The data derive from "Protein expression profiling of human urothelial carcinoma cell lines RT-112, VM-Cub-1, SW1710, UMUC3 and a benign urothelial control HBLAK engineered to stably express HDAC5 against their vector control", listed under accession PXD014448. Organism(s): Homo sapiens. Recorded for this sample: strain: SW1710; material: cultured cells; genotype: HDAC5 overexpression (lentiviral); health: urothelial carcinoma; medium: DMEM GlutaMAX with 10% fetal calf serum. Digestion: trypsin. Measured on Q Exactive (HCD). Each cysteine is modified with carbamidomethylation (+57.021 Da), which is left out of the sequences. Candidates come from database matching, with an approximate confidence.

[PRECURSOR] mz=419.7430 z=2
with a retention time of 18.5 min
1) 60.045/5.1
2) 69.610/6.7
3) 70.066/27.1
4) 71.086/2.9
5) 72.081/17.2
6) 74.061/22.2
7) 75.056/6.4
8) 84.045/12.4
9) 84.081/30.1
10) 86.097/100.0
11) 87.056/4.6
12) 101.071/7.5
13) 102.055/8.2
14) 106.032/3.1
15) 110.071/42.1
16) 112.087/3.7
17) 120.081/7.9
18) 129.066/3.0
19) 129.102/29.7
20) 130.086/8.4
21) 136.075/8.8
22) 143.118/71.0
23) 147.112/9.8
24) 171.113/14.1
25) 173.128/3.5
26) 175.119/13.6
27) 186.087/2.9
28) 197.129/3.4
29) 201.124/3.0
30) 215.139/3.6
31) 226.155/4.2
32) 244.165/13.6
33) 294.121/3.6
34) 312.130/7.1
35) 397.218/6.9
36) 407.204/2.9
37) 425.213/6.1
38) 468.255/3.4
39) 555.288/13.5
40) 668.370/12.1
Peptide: GILSSHPK
Conf.: high
PTMs: none
Theoretical neutral mass: 837.4709 Da
Mass error: +0.7 ppm
Explained intensity: 73%
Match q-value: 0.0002
Neutral mass: 837.471 Da
Stretches of unproven order: G1-I2, S5-H6
What each peak is:
1) 60.045/5.1 (Imm-S)
2) 69.610/6.7 (unknown)
3) 70.066/27.1 (Imm-P)
4) 71.086/2.9 (unknown)
5) 72.081/17.2 (unknown)
6) 74.061/22.2 (unknown)
7) 75.056/6.4 (unknown)
8) 84.045/12.4 (unknown)
9) 84.081/30.1 (Imm-K-NH3)
10) 86.097/100.0 (Imm-L/I)
11) 87.056/4.6 (unknown)
12) 101.071/7.5 (unknown)
13) 102.055/8.2 (unknown)
14) 106.032/3.1 (unknown)
15) 110.071/42.1 (Imm-H)
16) 112.087/3.7 (unknown)
17) 120.081/7.9 (unknown)
18) 129.066/3.0 (unknown)
19) 129.102/29.7 (y1-H2O)
20) 130.086/8.4 (y1-NH3)
21) 136.075/8.8 (unknown)
22) 143.118/71.0 (a2)
23) 147.112/9.8 (y1)
24) 171.113/14.1 (b2)
25) 173.128/3.5 (internal-LS-CO)
26) 175.119/13.6 (unknown)
27) 186.087/2.9 (unknown)
28) 197.129/3.4 (unknown)
29) 201.124/3.0 (internal-LS)
30) 215.139/3.6 (unknown)
31) 226.155/4.2 (y2-H2O)
32) 244.165/13.6 (y2)
33) 294.121/3.6 (internal-SSH-H2O)
34) 312.130/7.1 (internal-SSH)
35) 397.218/6.9 (unknown)
36) 407.204/2.9 (unknown)
37) 425.213/6.1 (internal-LSSH)
38) 468.255/3.4 (y4)
39) 555.288/13.5 (y5)
40) 668.370/12.1 (y6)